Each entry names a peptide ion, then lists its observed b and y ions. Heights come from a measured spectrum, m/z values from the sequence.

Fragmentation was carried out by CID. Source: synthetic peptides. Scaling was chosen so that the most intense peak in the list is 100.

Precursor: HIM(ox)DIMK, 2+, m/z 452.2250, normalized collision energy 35
<peaks>
* (147.1128 21) [y1]
* (251.1503 69) [b2]
* (257.1099 1) [b4++]
* (278.1533 22) [y2]
* (313.6520 2) [b5++]
* (379.1722 1) [b6++]
* (383.6955 2) [y6++]
* (391.2374 90) [y3]
* (398.1856 2) [b3]
* (506.2643 4) [y4]
* (513.2126 85) [b4]
* (626.2966 37) [b5]
* (653.2997 100) [y5]
* (757.3372 67) [b6]
* (766.3838 54) [y6]
</peaks>

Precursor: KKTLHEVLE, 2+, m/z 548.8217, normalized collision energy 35
<peaks>
* (236.1681 1) [b4++]
* (257.1972 2) [b2]
* (261.1445 16) [y2]
* (358.2449 1) [b3]
* (360.2129 1) [y3]
* (369.2189 1) [b6++]
* (370.2029 1) [y6++]
* (418.7531 18) [b7++]
* (471.3289 1) [b4]
* (475.2951 100) [b8++]
* (484.7742 8) [y8++]
* (489.2555 1) [y4]
* (608.3879 1) [b5]
* (626.3144 1) [y5]
* (737.4304 1) [b6]
* (739.3985 1) [y6]
* (836.4988 30) [b7]
* (840.4462 1) [y7]
* (949.5829 19) [b8]
* (968.5411 5) [y8]
</peaks>

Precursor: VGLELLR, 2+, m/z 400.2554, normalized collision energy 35
<peaks>
* (157.0972 21) [b2]
* (175.1190 22) [y1]
* (265.6685 1) [y4++]
* (270.1812 21) [b3]
* (288.2030 26) [y2]
* (322.2105 65) [y5++]
* (350.7213 3) [y6++]
* (512.3079 10) [b5]
* (530.3297 100) [y4]
* (625.3920 8) [b6]
* (643.4138 66) [y5]
* (700.4352 81) [y6]
</peaks>

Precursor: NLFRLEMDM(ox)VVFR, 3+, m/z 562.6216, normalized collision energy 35
<peaks>
* (175.1190 1) [y1]
* (211.1315 1) [y3++]
* (228.1343 6) [b2]
* (260.6657 1) [y4++]
* (322.1874 6) [y2]
* (334.1834 1) [y5++]
* (375.2027 2) [b3]
* (387.2189 2) [b6++]
* (391.6969 2) [y6++]
* (421.2558 11) [y3]
* (452.7391 1) [b7++]
* (457.2172 5) [y7++]
* (510.2526 2) [b8++]
* (520.3242 7) [y4]
* (521.7385 2) [y8++]
* (531.3038 2) [b4]
* (578.2805 1) [y9++]
* (583.7703 7) [b9++]
* (633.3045 10) [b10++]
* (644.3879 1) [b5]
* (656.3311 7) [y10++]
* (667.3596 3) [y5]
* (682.8387 3) [b11++]
* (729.8652 100) [y11++]
* (756.3729 3) [b12++]
* (773.4304 3) [b6]
* (782.3865 4) [y6]
* (786.4073 2) [y12++]
* (904.4709 2) [b7]
* (913.4270 2) [y7]
* (1019.4979 1) [b8]
* (1042.4696 1) [y8]
* (1155.5537 1) [y9]
* (1166.5333 1) [b9]
* (1265.6017 1) [b10]
* (1364.6702 1) [b11]
</peaks>

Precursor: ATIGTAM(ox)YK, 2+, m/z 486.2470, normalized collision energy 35
<peaks>
* (147.1128 1) [y1]
* (173.0921 10) [b2]
* (286.1761 2) [b3]
* (310.1761 4) [y2]
* (315.1518 1) [y5++]
* (343.1976 7) [b4]
* (400.2046 100) [y7++]
* (444.2453 6) [b5]
* (450.7284 9) [y8++]
* (457.2115 6) [y3]
* (515.2824 1) [b6]
* (528.2487 17) [y4]
* (629.2963 19) [y5]
* (662.3178 3) [b7]
* (686.3178 82) [y6]
* (799.4019 37) [y7]
* (825.3811 2) [b8]
* (900.4495 1) [y8]
</peaks>

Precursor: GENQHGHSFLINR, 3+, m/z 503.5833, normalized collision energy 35
<peaks>
* (175.1190 1) [y1]
* (187.0713 4) [b2]
* (258.1686 1) [y4++]
* (289.1619 3) [y2]
* (301.1143 1) [b3]
* (312.1302 1) [b6++]
* (331.7029 1) [y5++]
* (375.2189 2) [y6++]
* (380.6597 14) [b7++]
* (402.2459 20) [y3]
* (424.1757 12) [b8++]
* (429.1729 1) [b4]
* (443.7483 2) [y7++]
* (472.2591 17) [y8++]
* (497.7099 100) [b9++]
* (515.3300 20) [y4]
* (540.7885 24) [y9++]
* (554.2520 12) [b10++]
* (566.2318 6) [b5]
* (604.8178 3) [y10++]
* (610.7940 3) [b11++]
* (623.2532 1) [b6]
* (661.8392 27) [y11++]
* (662.3984 36) [y5]
* (667.8154 2) [b12++]
* (726.3605 1) [y12++]
* (749.4304 14) [y6]
* (760.3121 5) [b7]
* (847.3442 1) [b8]
* (886.4894 1) [y7]
* (943.5108 1) [y8]
* (994.4126 1) [b9]
* (1080.5697 1) [y9]
* (1107.4966 1) [b10]
* (1220.5807 1) [b11]
</peaks>

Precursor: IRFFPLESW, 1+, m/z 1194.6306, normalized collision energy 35
<peaks>
* (417.2609 2) [b3]
* (421.1718 1) [y3]
* (534.2559 1) [y4]
* (564.3293 10) [b4]
* (631.3086 25) [y5]
* (661.3820 3) [b5]
* (774.4661 13) [b6]
* (778.3770 5) [y6]
* (903.5087 100) [b7]
* (925.4454 1) [y7]
* (990.5407 17) [b8]
* (1081.5465 3) [y8]
</peaks>

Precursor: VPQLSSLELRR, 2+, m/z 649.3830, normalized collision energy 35
<peaks>
* (197.1284 4) [b2]
* (325.1870 4) [b3]
* (331.2201 4) [y2]
* (430.7511 1) [y7++]
* (438.2711 9) [b4]
* (444.3041 34) [y3]
* (487.2931 8) [y8++]
* (525.3031 4) [b5]
* (551.3224 18) [y9++]
* (562.3271 5) [b10++]
* (573.3467 10) [y4]
* (599.8488 100) [y10++]
* (612.3351 3) [b6]
* (686.4308 9) [y5]
* (725.4192 4) [b7]
* (773.4628 9) [y6]
* (854.4618 15) [b8]
* (860.4948 16) [y7]
* (967.5459 4) [b9]
* (973.5789 9) [y8]
* (1101.6375 6) [y9]
* (1123.6470 46) [b10]
* (1198.6902 1) [y10]
</peaks>

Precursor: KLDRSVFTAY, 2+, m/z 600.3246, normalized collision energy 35
<peaks>
* (182.0812 7) [y1]
* (242.1863 1) [b2]
* (253.1183 7) [y2]
* (350.2110 1) [b6++]
* (354.1660 4) [y3]
* (357.2133 3) [b3]
* (422.2216 3) [y7++]
* (423.7452 8) [b7++]
* (474.2691 27) [b8++]
* (501.2344 19) [y4]
* (509.7876 100) [b9++]
* (513.3143 4) [b4]
* (536.2771 1) [y9++]
* (600.3028 1) [y5]
* (600.3464 1) [b5]
* (687.3348 1) [y6]
* (699.4148 14) [b6]
* (843.4359 8) [y7]
* (846.4832 23) [b7]
* (947.5309 7) [b8]
* (958.4629 7) [y8]
* (1018.5680 8) [b9]
* (1071.5470 11) [y9]
</peaks>

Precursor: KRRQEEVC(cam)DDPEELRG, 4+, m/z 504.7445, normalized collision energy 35
<peaks>
* (143.1053 1) [b2++]
* (173.1159 1) [y3++]
* (190.4592 1) [b4+++]
* (221.1559 1) [b3++]
* (232.1404 2) [y2]
* (233.4734 1) [b5+++]
* (237.6372 1) [y4++]
* (276.4876 1) [b6+++]
* (285.1852 1) [b4++]
* (285.2033 1) [b2]
* (302.1585 1) [y5++]
* (309.5104 1) [b7+++]
* (345.2245 13) [y3]
* (349.7065 1) [b5++]
* (350.6848 100) [y6++]
* (408.1983 3) [y7++]
* (463.7620 2) [b7++]
* (474.2671 36) [y4]
* (543.7773 1) [b8++]
* (545.7271 1) [y9++]
* (569.3630 1) [b4]
* (601.2908 5) [b9++]
* (603.3097 12) [y5]
* (647.6463 1) [b15+++]
* (698.4056 1) [b5]
* (700.3624 21) [y6]
* (707.3306 5) [b11++]
* (724.3039 1) [y12++]
* (771.8519 3) [b12++]
* (788.3332 1) [y13++]
* (815.3893 1) [y7]
* (827.4482 1) [b6]
* (836.3732 2) [b13++]
* (866.3838 1) [y14++]
* (926.5167 1) [b7]
* (930.4163 1) [y8]
* (944.4343 1) [y15++]
* (1086.5472 1) [b8]
</peaks>

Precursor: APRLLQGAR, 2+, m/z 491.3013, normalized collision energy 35
<peaks>
* (169.0972 4) [b2]
* (175.1190 41) [y1]
* (216.1217 1) [y4++]
* (246.1561 3) [y2]
* (276.1868 2) [b5++]
* (303.1775 18) [y3]
* (325.1983 19) [b3]
* (329.2057 2) [y6++]
* (340.2161 2) [b6++]
* (368.7269 12) [b7++]
* (404.2454 8) [b8++]
* (407.2563 51) [y7++]
* (431.2361 27) [y4]
* (438.2823 22) [b4]
* (455.7827 42) [y8++]
* (544.3202 44) [y5]
* (551.3664 28) [b5]
* (657.4042 100) [y6]
* (679.4250 48) [b6]
* (736.4464 22) [b7]
* (807.4835 87) [b8]
* (813.5054 1) [y7]
* (910.5581 1) [y8]
</peaks>

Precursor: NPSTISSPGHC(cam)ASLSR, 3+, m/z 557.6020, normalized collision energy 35
<peaks>
* (175.1190 1) [y1]
* (188.1212 1) [y3++]
* (212.1030 8) [b2]
* (262.1510 1) [y2]
* (267.1557 1) [y5++]
* (299.1350 2) [b3]
* (347.1711 1) [y6++]
* (375.2350 1) [y3]
* (400.1827 5) [b4]
* (415.7005 5) [y7++]
* (444.2112 2) [y8++]
* (462.2671 4) [y4]
* (489.7356 3) [b10++]
* (492.7376 51) [y9++]
* (533.3042 6) [y5]
* (536.2537 27) [y10++]
* (569.7509 1) [b11++]
* (579.7697 67) [y11++]
* (600.2988 3) [b6]
* (605.2695 1) [b12++]
* (636.3117 55) [y12++]
* (686.8355 100) [y13++]
* (687.3308 100) [b7]
* (693.3348 10) [y6]
* (705.3275 1) [b14++]
* (730.3516 53) [y14++]
* (748.8436 1) [b15++]
* (778.8779 3) [y15++]
* (784.3835 1) [b8]
* (830.3937 1) [y7]
* (841.4050 1) [b9]
* (887.4152 1) [y8]
* (978.4639 1) [b10]
* (984.4680 3) [y9]
* (1071.5000 1) [y10]
* (1158.5320 1) [y11]
* (1271.6161 1) [y12]
</peaks>

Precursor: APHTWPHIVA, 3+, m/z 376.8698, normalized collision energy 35
<peaks>
* (169.0972 1) [b2]
* (189.1234 6) [y2]
* (204.1055 1) [b4++]
* (220.1368 1) [y4++]
* (297.1452 15) [b5++]
* (302.2074 1) [y3]
* (306.1561 3) [b3]
* (345.6715 4) [b6++]
* (361.7029 11) [y6++]
* (407.2037 1) [b4]
* (412.2267 2) [y7++]
* (414.2010 12) [b7++]
* (439.2664 2) [y4]
* (470.7430 62) [b8++]
* (480.7561 2) [y8++]
* (520.2772 100) [b9++]
* (529.2825 24) [y9++]
* (536.3191 12) [y5]
* (593.2831 2) [b5]
* (690.3358 1) [b6]
* (722.3984 1) [y6]
* (827.3947 1) [b7]
* (940.4788 1) [b8]
</peaks>

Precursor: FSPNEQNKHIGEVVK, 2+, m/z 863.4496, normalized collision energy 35
<peaks>
* (246.1812 1) [y2]
* (332.1605 1) [b3]
* (345.2496 3) [y3]
* (391.2320 1) [y7++]
* (446.2034 2) [b4]
* (455.2794 1) [y8++]
* (473.2249 1) [b8++]
* (474.2922 3) [y4]
* (512.3009 1) [y9++]
* (531.3137 16) [y5]
* (541.7543 2) [b9++]
* (575.2460 4) [b5]
* (576.3302 1) [y10++]
* (598.2964 3) [b10++]
* (644.3978 11) [y6]
* (691.3284 6) [b12++]
* (697.8730 1) [y12++]
* (703.3046 1) [b6]
* (740.8626 14) [b13++]
* (746.3994 100) [y13++]
* (781.4567 37) [y7]
* (790.3968 43) [b14++]
* (817.3475 4) [b7]
* (909.5516 6) [y8]
* (945.4424 8) [b8]
* (1023.5945 8) [y9]
* (1082.5013 1) [b9]
* (1151.6531 7) [y10]
* (1195.5854 15) [b10]
* (1252.6069 1) [b11]
* (1280.6957 4) [y11]
* (1381.6495 5) [b12]
* (1394.7386 3) [y12]
* (1480.7179 6) [b13]
* (1491.7914 3) [y13]
* (1579.7864 2) [b14]
</peaks>